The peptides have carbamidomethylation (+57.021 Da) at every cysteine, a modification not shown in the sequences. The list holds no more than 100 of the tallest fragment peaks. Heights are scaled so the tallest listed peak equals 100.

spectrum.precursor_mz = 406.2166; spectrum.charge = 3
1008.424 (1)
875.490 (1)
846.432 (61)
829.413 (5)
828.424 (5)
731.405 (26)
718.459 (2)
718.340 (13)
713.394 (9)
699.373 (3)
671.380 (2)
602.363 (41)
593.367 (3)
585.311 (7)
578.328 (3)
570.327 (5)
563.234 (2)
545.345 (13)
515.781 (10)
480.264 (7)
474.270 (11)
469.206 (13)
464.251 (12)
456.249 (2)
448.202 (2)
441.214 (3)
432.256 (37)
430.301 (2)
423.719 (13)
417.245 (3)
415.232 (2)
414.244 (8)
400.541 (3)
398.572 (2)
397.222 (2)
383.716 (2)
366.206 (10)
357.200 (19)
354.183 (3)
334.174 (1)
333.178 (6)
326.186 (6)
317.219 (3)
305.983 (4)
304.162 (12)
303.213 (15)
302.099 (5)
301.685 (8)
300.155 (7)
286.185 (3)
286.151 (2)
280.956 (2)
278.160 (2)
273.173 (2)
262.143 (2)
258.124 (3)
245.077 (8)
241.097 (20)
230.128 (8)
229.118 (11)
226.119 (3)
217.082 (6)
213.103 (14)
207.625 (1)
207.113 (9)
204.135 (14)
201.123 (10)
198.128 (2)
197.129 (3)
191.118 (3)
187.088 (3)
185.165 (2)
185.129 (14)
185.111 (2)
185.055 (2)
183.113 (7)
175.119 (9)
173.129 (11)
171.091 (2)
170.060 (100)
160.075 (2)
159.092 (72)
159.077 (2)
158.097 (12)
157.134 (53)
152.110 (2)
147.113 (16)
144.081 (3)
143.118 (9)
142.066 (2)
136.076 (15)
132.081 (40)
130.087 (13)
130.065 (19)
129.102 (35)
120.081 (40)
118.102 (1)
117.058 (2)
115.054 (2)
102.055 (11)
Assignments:
y1: 147.113
y2: 303.213
y2²⁺: 152.110
y3: 432.256
y4: 545.345
y4²⁺: 273.173
y5: 602.363
y5²⁺: 301.685
y6: 731.405
y6²⁺: 366.206
y7: 846.432
y7²⁺: 423.719
y8²⁺: 480.264
y9²⁺: 515.781
b2: 258.124
y1-H2O: 129.102
y1-NH3: 130.087
y2-NH3: 286.185
y3-H2O: 414.244
y3-NH3: 415.232
y3-H2O²⁺: 207.625
y6-H2O: 713.394
y6-H2O²⁺: 357.200
y7-H2O: 828.424
y7-NH3: 829.413
a2: 230.128
parent-NH3³⁺: 400.541
int AID: 300.155
int DEG: 302.099
immonium E: 102.055
immonium W: 159.092
Potential peptides:
#1 WAIDEGIERK, probability 0.99
Modified residues: none; Chemical formula: C54H85N15O17; Error: +2.6 ppm; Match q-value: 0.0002; Stretches of unproven order: none

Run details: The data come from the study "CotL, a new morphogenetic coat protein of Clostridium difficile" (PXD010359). Sample origin: Clostridioides difficile 630. Experimental condition: strain: 630; material: spores; extract: total spore proteins, urea 8 M. Proteins were proteolysed with trypsin. The mass spectrometer used was Q Exactive HF, with HCD as the fragmentation method.